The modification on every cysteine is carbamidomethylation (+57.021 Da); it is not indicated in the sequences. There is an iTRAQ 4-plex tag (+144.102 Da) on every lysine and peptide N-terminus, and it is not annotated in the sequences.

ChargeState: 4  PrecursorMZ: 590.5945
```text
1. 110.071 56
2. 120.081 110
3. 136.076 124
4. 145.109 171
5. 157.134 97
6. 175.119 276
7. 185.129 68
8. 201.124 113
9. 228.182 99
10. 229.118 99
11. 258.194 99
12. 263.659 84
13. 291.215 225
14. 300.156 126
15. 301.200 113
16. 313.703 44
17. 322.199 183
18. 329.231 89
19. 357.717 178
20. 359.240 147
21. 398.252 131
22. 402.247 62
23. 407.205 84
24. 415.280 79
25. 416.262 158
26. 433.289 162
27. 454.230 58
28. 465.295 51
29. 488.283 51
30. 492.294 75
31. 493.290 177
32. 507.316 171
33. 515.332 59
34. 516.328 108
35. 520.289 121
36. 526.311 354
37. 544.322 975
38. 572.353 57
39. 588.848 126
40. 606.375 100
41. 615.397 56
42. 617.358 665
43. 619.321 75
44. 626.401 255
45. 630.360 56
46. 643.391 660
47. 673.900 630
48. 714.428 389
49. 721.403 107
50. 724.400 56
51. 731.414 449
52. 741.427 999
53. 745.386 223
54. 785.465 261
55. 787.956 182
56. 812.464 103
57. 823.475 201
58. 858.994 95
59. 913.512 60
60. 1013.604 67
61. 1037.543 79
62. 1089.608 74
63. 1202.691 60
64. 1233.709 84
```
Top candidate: IASQVAALDLGYKPGVEAIR
Match probability: 0.99
Mods: only the fixed ones; Calculated mass: 2358.3515 Da; Explained intensity: 74%; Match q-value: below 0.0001; Protein: NADH-ubiquinone oxidoreductase 75 kDa subunit, mitochondrial (Ndufs1, Q91VD9); Protein positions: 519-538; Precursor neutral mass: 2358.349 Da
Interpreted peaks:
```text
1. 110.071 56 [none]
2. 120.081 110 [none]
3. 136.076 124 [imm. Y]
4. 145.109 171 [cleaved tag]
5. 157.134 97 [int. AL-CO]
6. 175.119 276 [y1]
7. 185.129 68 [int. AL]
8. 201.124 113 [int. LD-CO]
9. 228.182 99 [none]
10. 229.118 99 [int. LD]
11. 258.194 99 [b1]
12. 263.659 84 [none]
13. 291.215 225 [none]
14. 300.156 126 [int. ALD]
15. 301.200 113 [none]
16. 313.703 44 [none]
17. 322.199 183 [none]
18. 329.231 89 [b2]
19. 357.717 178 [none]
20. 359.240 147 [y3]
21. 398.252 131 [b3-H2O]
22. 402.247 62 [none]
23. 407.205 84 [none]
24. 415.280 79 [none]
25. 416.262 158 [b3]
26. 433.289 162 [none]
27. 454.230 58 [int. PGVEA]
28. 465.295 51 [none]
29. 488.283 51 [y4]
30. 492.294 75 [none]
31. 493.290 177 [int. GYK]
32. 507.316 171 [y8 2+]
33. 515.332 59 [none]
34. 516.328 108 [a4]
35. 520.289 121 [none]
36. 526.311 354 [b4-H2O]
37. 544.322 975 [b4]
38. 572.353 57 [none]
39. 588.848 126 [y9 2+]
40. 606.375 100 [int. LGYK]
41. 615.397 56 [a5]
42. 617.358 665 [y10 2+]
43. 619.321 75 [none]
44. 626.401 255 [none]
45. 630.360 56 [none]
46. 643.391 660 [b5]
47. 673.900 630 [y11 2+]
48. 714.428 389 [b6]
49. 721.403 107 [none]
50. 724.400 56 [y7-NH3]
51. 731.414 449 [y12 2+]
52. 741.427 999 [y7]
53. 745.386 223 [none]
54. 785.465 261 [b7]
55. 787.956 182 [y13 2+]
56. 812.464 103 [none]
57. 823.475 201 [y14 2+]
58. 858.994 95 [y15 2+]
59. 913.512 60 [none]
60. 1013.604 67 [none]
61. 1037.543 79 [none]
62. 1089.608 74 [none]
63. 1202.691 60 [none]
64. 1233.709 84 [y10]
```

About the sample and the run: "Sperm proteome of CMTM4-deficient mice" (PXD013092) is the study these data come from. Biological source: Mus musculus. Recorded for this sample: material: sperm; itraq mix: Cmtm4 knockout and wild type. Proteins were cut into peptides with trypsin. MS instrument: Q Exactive.